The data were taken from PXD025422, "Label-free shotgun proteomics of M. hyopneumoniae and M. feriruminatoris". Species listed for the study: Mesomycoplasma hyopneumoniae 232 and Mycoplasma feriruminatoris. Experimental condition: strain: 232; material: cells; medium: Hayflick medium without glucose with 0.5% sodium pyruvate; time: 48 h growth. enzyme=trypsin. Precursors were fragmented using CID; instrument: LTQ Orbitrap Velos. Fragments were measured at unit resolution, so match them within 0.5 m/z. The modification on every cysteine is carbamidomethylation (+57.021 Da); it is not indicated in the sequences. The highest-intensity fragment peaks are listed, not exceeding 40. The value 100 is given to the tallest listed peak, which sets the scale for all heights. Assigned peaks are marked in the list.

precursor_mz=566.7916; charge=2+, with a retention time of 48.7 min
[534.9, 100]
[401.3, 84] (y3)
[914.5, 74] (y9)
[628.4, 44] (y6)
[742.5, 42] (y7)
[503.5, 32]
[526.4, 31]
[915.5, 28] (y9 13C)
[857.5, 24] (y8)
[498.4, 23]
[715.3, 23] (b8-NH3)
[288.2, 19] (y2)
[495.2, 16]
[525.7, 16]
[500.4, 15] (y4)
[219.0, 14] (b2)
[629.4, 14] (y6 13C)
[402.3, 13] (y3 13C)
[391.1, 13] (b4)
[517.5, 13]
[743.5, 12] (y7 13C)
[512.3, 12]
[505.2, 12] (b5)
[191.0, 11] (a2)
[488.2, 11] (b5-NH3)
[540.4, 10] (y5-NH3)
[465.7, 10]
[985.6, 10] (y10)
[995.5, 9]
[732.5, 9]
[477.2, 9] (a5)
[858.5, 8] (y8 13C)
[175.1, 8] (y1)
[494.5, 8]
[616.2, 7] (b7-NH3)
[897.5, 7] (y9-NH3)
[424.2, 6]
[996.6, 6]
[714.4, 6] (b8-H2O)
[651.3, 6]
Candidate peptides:
1) M(+15.99)AGDNAGVLLR, probability 99%
Molecular formula: C46H81N15O16S; Share of listed intensity explained: 64%; Cleavages seen: 9 of 10; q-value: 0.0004; From protein: Elongation factor Tu (tuf, Q600B6); Position in protein: 278-288; Residues whose order the peaks leave open: A6-G7